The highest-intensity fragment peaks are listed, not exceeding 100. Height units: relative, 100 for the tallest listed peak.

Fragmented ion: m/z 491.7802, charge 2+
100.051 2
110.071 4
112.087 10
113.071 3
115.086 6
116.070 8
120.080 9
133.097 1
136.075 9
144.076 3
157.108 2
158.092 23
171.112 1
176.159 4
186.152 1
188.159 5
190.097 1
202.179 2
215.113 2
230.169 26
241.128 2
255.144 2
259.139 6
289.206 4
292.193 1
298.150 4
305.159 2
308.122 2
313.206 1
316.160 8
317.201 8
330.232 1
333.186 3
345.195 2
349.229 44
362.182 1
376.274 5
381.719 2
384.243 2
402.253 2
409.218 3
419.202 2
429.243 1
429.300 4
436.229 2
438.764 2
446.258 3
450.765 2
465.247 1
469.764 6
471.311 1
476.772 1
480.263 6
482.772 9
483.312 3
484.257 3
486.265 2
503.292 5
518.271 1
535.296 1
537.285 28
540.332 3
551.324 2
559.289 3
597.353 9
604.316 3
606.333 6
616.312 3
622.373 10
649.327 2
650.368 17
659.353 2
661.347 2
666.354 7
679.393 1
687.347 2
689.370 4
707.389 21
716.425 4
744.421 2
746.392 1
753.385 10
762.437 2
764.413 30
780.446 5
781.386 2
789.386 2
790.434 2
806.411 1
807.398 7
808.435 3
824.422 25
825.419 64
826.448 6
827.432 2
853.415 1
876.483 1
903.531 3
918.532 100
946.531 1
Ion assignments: 333.186: y3 | 503.292: y5 | 666.354: y6 | 317.201: b1 | 480.263: b2 | 537.285: b3 | 650.368: b4 | 707.389: b5 | 808.435: b6 | 157.108: y1-H2O | 158.092: y1-NH3 | 259.139: y2-NH3 | 316.160: y3-NH3 | 429.243: y4-NH3 | 486.265: y5-NH3 | 649.327: y6-NH3 | 289.206: a1 | 622.373: a4 | 679.393: a5 | 780.446: a6 | 482.772: precursor-H2O++ | 112.087: imm R-NH3 | 136.075: imm Y | 230.169: intact tag
Ranked matches: {"[TMT6plex]-SYGLGTR": "98%"}
Modifications: a TMT 6/10/11-plex tag on the N-terminus
Calculated monoisotopic mass: 981.5446 Da
Mass error: +1.2 ppm
Matched intensity: 32%
Protein: leucine--tRNA ligase (NEMVEDRAFT_v1g107058, A7S766)
Position in protein: 449-455
Organism: Nematostella vectensis

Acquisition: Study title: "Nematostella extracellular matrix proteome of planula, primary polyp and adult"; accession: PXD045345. Derived from Nematostella vectensis. Sample details: material: decellularized mesoglea (extracellular matrix). Proteins were cut into peptides with trypsin. MS instrument: Q Exactive.